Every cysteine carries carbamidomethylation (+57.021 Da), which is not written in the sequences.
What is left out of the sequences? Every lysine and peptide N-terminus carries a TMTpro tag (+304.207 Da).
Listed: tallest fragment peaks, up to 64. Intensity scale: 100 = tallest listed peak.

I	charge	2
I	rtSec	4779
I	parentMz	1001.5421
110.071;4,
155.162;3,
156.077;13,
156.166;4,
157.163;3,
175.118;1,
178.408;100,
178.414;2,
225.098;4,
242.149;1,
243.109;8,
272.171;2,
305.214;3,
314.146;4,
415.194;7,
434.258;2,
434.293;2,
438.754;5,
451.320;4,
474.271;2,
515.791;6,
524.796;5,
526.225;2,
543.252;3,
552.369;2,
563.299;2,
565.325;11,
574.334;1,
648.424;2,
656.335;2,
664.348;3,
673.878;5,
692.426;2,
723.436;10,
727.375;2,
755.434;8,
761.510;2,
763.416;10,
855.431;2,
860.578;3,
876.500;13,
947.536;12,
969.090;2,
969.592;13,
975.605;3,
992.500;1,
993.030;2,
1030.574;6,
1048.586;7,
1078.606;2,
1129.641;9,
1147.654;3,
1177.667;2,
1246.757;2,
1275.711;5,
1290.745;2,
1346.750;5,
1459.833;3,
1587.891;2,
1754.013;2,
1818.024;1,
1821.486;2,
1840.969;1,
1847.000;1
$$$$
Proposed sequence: EETVLATVQALQTASH
Match confidence: 99%
Alternatives: n/a
Modified residues: only the fixed ones; Theoretical neutral mass: 2001.0703 Da; Backbone bonds with an ion: 15 of 15; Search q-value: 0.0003; Peptide ends: one end was not made by the enzyme
Annotation: y1 (156.077); y2 (243.109); y3 (314.146); y4 (415.194); y5 (543.252); y6 (656.335); y7 (727.375); y8 (855.431); b1 (434.258); b2 (563.299); b3 (664.348); b4 (763.416); b5 (876.500); b6 (947.536); b7 (1048.586); b8 (1147.654); b9 (1275.711); b10 (1346.750); b11 (1459.833); b12 (1587.891); b15 (1847.000); y2-H2O (225.098); y5-NH3 (526.225); b7-H2O (1030.574); b8-H2O (1129.641); precursor-NH3++ (993.030); imm. H (110.071); whole tag (305.214)

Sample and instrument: The sample comes from Homo sapiens. Sample details: strain: HCT116; material: cell lysate; extract: soluble fraction after 48-58 °C heat gradient; multiplexed treatments: water control, O-acetyl-ADP-ribose, ADP-ribose, nicotinamide, NAD, AMP (1 mM each). The sample was digested using trypsin. Instrument: Orbitrap Fusion Lumos (fragmentation by HCD).